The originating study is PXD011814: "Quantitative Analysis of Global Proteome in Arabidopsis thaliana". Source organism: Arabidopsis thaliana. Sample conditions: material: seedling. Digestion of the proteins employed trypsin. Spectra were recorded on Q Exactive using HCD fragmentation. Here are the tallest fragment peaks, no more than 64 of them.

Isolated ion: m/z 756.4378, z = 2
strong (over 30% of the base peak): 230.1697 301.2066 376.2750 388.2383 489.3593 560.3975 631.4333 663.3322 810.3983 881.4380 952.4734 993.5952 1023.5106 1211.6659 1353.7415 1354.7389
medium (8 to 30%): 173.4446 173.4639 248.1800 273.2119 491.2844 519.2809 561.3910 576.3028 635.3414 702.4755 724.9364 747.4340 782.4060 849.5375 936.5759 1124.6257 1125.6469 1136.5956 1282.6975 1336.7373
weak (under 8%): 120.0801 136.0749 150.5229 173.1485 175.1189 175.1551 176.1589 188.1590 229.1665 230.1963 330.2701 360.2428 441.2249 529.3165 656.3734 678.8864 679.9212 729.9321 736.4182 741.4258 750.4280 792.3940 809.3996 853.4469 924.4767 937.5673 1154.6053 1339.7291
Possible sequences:
  [TMT6plex]-ASMGSFAAALK[TMT6plex] (99%)
Modifications: a TMT 6/10/11-plex tag on the N-terminus and a TMT 6/10/11-plex tag on K11
Elemental formula: C62[13C]8H116N14[15N]2O18S
Theoretical neutral mass: 1510.8583 Da
Bond coverage: 10 of 10
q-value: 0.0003
Stretches of unproven order: none
Fragment assignments: 120.0801 -> imm(F); 230.1697 -> tag ion; 273.2119 -> a1; 301.2066 -> b1; 360.2428 -> a2; 376.2750 -> y1; 388.2383 -> b2; 489.3593 -> y2; 491.2844 -> a3; 519.2809 -> b3; 560.3975 -> y3; 576.3028 -> b4; 631.4333 -> y4; 635.3414 -> a5; 663.3322 -> b5; 702.4755 -> y5; 747.4340 -> p-H2O++; 782.4060 -> a6; 792.3940 -> b6-H2O; 810.3983 -> b6; 849.5375 -> y6; 853.4469 -> a7; 881.4380 -> b7; 924.4767 -> a8; 936.5759 -> y7; 952.4734 -> b8; 993.5952 -> y8; 1023.5106 -> b9; 1124.6257 -> y9; 1136.5956 -> b10; 1211.6659 -> y10